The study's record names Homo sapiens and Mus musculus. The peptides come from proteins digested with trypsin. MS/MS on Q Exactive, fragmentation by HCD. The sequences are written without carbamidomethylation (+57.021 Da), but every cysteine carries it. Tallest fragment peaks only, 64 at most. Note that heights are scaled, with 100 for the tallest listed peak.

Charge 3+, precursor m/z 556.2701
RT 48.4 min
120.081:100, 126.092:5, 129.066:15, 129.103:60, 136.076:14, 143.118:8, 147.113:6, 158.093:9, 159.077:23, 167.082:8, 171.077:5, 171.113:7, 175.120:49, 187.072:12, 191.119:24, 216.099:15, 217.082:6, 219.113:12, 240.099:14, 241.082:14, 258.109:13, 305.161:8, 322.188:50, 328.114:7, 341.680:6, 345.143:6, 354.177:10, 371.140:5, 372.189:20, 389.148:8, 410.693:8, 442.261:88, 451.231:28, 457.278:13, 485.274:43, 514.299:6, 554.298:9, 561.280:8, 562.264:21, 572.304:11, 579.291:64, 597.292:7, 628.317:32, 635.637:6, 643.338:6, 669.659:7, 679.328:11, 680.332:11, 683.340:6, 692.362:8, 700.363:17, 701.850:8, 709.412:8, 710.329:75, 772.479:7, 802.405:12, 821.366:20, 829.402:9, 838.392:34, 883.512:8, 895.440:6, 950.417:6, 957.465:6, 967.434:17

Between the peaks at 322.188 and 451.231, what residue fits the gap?
The difference is 129.043, which corresponds to glutamate (E), residue mass 129.043.

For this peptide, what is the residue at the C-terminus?
R, that is, arginine.

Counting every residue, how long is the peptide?
It contains 14 residues.

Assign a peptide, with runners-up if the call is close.
DAKGISQEQMQEFR
How sure: 0.99

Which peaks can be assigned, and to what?
120.081 [imm. F]; 143.118 [internal GI-CO]; 158.093 [y1-NH3]; 159.077 [a2]; 171.113 [internal GI]; 175.120 [y1]; 187.072 [b2]; 216.099 [internal SQ]; 240.099 [internal QE-H2O]; 258.109 [internal QE]; 305.161 [y2-NH3]; 322.188 [y2]; 341.680 [b7-H2O 2+]; 345.143 [internal SQE]; 354.177 [b4-H2O]; 371.140 [internal EQM-H2O]; 372.189 [b4]; 389.148 [internal EQM]; 410.693 [y6-H2O 2+]; 451.231 [y3]; 457.278 [a5]; 485.274 [b5]; 554.298 [b6-H2O]; 561.280 [y4-H2O]; 562.264 [y4-NH3]; 572.304 [b6]; 579.291 [y4]; 683.340 [b7-NH3]; 700.363 [b7]; 710.329 [y5]; 821.366 [y6-NH3]; 829.402 [b8]; 838.392 [y6]; 957.465 [b9]; 967.434 [y7]

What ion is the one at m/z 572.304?
m/z 572.304 is b6: the first 6 residues (DAKGIS), charge 1+.

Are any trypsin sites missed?
The missed-cleavage count is 1, with no cut after K3.